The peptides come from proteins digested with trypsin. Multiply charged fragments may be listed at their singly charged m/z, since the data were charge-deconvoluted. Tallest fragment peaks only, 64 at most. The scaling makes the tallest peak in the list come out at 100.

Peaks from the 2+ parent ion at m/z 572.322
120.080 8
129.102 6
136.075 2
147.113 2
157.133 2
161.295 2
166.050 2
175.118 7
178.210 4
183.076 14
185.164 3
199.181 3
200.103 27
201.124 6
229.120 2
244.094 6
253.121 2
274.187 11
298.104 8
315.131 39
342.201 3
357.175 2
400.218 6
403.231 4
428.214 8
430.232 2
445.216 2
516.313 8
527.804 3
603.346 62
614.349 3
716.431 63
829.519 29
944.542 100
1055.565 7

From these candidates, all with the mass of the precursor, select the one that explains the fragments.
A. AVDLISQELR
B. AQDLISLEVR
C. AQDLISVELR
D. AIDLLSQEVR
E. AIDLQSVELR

B

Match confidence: almost certain
What each peak is: 944.542 = y8, 716.431 = y6, 603.346 = y5, 315.131 = b3, 829.519 = y7, 200.103 = b2, 183.076 = b2-NH3, 274.187 = y2, 298.104 = b3-NH3, 428.214 = b4, 516.313 = y4, 175.118 = y1, 1055.565 = y9-NH3, 400.218 = a4, 244.094 = internal QD, 201.124 = internal IS, 403.231 = y3, 342.201 = internal DLI, 527.804 = y9-H2O++, 229.120 = internal DL, 357.175 = internal QDL